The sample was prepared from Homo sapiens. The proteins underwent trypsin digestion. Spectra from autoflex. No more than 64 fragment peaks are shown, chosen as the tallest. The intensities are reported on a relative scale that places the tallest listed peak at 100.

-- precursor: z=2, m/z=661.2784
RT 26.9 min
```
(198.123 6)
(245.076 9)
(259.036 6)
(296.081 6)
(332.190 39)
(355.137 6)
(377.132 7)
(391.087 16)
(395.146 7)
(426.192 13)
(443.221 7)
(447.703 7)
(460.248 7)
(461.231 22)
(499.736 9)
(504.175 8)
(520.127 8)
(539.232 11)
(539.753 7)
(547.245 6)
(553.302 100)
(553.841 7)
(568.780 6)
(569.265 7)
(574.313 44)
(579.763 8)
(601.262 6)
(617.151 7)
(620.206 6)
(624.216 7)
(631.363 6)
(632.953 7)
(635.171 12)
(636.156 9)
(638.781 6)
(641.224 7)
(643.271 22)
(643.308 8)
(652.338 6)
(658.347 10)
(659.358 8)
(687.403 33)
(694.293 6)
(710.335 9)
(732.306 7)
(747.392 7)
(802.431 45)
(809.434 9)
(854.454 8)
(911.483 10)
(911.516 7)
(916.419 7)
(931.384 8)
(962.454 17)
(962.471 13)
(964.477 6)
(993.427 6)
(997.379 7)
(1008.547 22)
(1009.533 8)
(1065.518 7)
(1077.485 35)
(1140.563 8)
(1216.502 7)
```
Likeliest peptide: DEDC[Carbamidomethyl]DLLEGQK
Confidence: firm, 99%
Elemental formula: C52H84N14O24S
Precursor error: -6.1 ppm
Explained intensity: 38%
Protein: Protein odr-4 homolog (ODR4, Q5SWX8)
Position in protein: 228-238
Protein's organism: Homo sapiens
Residues the ladder does not order: D1-E2, G9-K11
Identified fragments: 332.19 -> y(3) | 461.23 -> y(4) | 574.31 -> y(5) | 687.40 -> y(6) | 802.43 -> y(7) | 962.45 -> y(8) | 1077.49 -> y(9) | 245.08 -> b(2) | 520.13 -> b(4) | 635.17 -> b(5) | 443.22 -> y(4)-H2O | 617.15 -> b(5)-H2O | 391.09 -> int. DC[Carbamidomethyl]D | 504.18 -> int. DC[Carbamidomethyl]DL